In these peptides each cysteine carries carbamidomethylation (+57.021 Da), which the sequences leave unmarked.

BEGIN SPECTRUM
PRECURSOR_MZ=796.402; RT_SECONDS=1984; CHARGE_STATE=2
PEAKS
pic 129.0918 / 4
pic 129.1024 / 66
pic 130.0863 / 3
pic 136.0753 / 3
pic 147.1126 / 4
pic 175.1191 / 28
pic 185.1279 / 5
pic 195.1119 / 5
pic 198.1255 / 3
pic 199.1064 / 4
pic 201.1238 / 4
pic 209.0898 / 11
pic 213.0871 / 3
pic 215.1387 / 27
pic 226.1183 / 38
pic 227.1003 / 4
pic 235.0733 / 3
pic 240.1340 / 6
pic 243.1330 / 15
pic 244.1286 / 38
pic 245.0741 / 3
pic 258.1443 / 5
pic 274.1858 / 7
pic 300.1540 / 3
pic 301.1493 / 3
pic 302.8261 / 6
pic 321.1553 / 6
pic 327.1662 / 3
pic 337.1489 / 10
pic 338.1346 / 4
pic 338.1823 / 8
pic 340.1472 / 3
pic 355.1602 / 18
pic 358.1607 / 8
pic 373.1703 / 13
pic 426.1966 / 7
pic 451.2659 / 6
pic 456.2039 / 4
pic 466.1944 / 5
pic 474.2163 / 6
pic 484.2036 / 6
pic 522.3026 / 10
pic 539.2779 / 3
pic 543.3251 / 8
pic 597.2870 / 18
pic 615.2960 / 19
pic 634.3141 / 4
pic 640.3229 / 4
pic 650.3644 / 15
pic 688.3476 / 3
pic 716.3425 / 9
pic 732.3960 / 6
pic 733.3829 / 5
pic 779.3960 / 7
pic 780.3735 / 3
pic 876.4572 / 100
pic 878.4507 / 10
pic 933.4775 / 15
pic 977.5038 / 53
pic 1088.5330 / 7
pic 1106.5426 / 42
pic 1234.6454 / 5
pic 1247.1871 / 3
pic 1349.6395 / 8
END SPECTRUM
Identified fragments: 175.1191 [y1 +R] | 338.1823 [y2 +Y] | 451.2659 [y3 +L] | 522.3026 [y4 +A] | 650.3644 [y5 +Q] | 779.3960 [y6 +E] | 876.4572 [y7 +P] | 977.5038 [y8 +T] | 1106.5426 [y9 +E] | 1234.6454 [y10 +K] | 243.1330 [b2 +LE] | 358.1607 [b3 +D] | 615.2960 [b5 +KE] | 716.3425 [b6 +T] | 321.1553 [y2-NH3] | 1088.5330 [y9-H2O] | 340.1472 [b3-H2O] | 597.2870 [b5-H2O] | 215.1387 [a2] | 688.3476 [a6] | 185.1279 [internal-AL] | 199.1064 [internal-TP] | 209.0898 [internal-PE-H2O] | 227.1003 [internal-PE] | 240.1340 [internal-KE-H2O] | 244.1286 [internal-DK] | 245.0741 [internal-ED] | 258.1443 [internal-KE] | 337.1489 [internal-PEQ-H2O] | 355.1602 [internal-PEQ] | 373.1703 [internal-EDK] | 426.1966 [internal-PEQA] | 474.2163 [internal-DKET] | 539.2779 [internal-PEQAL] | 136.0753 [immonium Y]
Rank 1: LEDKETPEQALYR 99%
Modifications: none | Chemical formula: C69H110N18O25 | Theoretical neutral mass: 1590.7890 Da | Cleavages seen: 11 of 12 | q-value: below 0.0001 | Protein's organism: Proteus mirabilis | Order taken from the database: L1-E2

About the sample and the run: Species in the dataset: Candida albicans and Proteus mirabilis HI4320. Recorded for this sample: strain: HI4320; medium: KBM cell culture medium; treatment: none (unconditioned medium); time: 5 h. Protein cleavage by trypsin. Data acquired on Q Exactive HF.